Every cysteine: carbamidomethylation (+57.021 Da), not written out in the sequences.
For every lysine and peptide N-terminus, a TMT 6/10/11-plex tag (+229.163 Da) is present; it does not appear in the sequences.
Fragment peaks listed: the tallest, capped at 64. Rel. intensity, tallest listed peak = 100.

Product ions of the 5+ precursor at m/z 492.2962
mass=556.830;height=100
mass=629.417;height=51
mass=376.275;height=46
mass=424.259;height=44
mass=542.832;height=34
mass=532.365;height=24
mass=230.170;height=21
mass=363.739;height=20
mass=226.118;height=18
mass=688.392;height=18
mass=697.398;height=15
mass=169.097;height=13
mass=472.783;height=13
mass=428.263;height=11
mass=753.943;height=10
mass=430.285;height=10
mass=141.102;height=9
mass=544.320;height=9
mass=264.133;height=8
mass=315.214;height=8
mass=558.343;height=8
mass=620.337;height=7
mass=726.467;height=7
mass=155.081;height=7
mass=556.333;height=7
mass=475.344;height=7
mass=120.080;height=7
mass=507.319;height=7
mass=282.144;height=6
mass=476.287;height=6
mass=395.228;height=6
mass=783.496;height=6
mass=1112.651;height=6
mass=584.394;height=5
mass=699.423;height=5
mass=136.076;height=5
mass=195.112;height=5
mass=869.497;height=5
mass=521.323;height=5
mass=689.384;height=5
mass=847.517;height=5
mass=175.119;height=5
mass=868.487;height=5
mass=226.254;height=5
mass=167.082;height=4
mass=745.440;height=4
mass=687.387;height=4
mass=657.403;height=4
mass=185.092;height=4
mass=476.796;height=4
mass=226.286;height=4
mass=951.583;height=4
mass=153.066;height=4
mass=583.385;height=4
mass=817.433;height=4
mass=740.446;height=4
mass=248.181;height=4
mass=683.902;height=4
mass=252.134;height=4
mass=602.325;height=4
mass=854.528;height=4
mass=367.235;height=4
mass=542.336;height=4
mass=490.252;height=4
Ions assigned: int PA-CO 141.102 | int GP 155.081 | int PS-H2O 167.082 | int PA 169.097 | int PS 185.092 | int PP 195.112 | int PAG 226.118 | cleaved tag 230.170 | int GPP 252.134 | int PPS-H2O 264.133 | int PPS 282.144 | y4 2+ 315.214 | y5 2+ 363.739 | y1 376.275 | int PPSL 395.228 | b3 2+ 424.259 | b4 2+ 472.783 | y2 475.344 | b2 490.252 | y3 532.365 | b6 2+ 556.830 | y4 629.417 | b9-H2O 2+ 688.392 | b9 2+ 697.398 | y5 726.467 | b10 2+ 753.943 | y6 783.496 | b3 847.517 | y7 854.528 | y8 951.583 | b6 1112.651
Proposed peptides:
1) MEKPPAPPSLPAGPPGVK - 99%
Chemical formula: C105[13C]12H192N23[15N]3O28S; Monoisotopic mass: 2456.4434 Da; Error: +0.5 ppm; Matched intensity: 71%; Cleavages seen: 13 of 17; Protein match: Splicing factor 3A subunit 2 (SF3A2, Q15428); Residues: 214-231; Protein's organism: Homo sapiens

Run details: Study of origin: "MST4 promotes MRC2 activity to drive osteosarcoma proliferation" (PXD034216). Sample from Homo sapiens. The peptides result from digestion with trypsin. Instrument = Orbitrap Fusion; fragmentation = HCD.